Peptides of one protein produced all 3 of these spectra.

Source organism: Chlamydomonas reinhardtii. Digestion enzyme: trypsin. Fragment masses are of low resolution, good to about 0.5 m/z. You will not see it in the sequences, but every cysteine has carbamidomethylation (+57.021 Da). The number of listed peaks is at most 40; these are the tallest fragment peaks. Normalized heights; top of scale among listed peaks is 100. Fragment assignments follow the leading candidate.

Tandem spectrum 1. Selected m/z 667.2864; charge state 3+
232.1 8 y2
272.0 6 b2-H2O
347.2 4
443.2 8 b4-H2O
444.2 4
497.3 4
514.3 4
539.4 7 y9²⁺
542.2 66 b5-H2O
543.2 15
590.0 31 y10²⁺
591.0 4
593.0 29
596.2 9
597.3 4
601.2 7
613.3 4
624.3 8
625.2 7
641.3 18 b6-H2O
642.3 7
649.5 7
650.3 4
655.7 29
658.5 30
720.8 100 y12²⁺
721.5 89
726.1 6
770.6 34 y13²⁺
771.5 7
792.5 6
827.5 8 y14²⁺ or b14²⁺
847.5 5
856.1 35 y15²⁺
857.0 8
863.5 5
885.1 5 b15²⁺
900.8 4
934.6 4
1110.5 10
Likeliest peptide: ECGNVVYTNVMRDDDGR (99%)

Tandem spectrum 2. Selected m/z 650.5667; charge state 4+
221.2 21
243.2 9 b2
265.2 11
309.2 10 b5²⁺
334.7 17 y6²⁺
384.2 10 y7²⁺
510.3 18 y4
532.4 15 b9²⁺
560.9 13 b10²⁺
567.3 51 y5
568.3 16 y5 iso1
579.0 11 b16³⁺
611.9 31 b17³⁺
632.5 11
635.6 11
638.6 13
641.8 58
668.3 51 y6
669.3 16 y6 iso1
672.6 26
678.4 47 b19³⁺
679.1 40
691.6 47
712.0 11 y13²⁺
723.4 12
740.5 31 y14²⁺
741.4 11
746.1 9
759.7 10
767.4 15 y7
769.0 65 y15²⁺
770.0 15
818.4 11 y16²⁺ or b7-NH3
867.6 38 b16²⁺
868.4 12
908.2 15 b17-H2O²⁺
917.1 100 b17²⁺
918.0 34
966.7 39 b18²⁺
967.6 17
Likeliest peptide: ELKDMFAEVGGVDRADVVTGYDGR (90%)

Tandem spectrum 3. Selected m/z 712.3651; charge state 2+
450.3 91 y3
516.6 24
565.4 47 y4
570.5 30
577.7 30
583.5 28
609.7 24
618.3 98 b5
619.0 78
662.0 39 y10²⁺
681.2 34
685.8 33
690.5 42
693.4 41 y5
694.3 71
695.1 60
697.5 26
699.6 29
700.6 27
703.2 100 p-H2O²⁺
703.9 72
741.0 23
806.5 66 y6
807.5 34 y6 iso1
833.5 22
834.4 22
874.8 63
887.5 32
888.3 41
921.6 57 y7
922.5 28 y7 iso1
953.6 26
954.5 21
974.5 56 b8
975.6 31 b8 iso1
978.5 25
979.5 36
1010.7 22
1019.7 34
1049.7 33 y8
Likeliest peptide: TSWQDLKDKFR (99%)

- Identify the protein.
  Gbp1p (GBP1, Q39568).

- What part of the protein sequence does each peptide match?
  TSWQDLKDKFR (22-32), ECGNVVYTNVMRDDDGR (33-49), ELKDMFAEVGGVDRADVVTGYDGR (158-181).

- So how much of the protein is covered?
  They cover 24% of the protein, 52 of its 221 residues.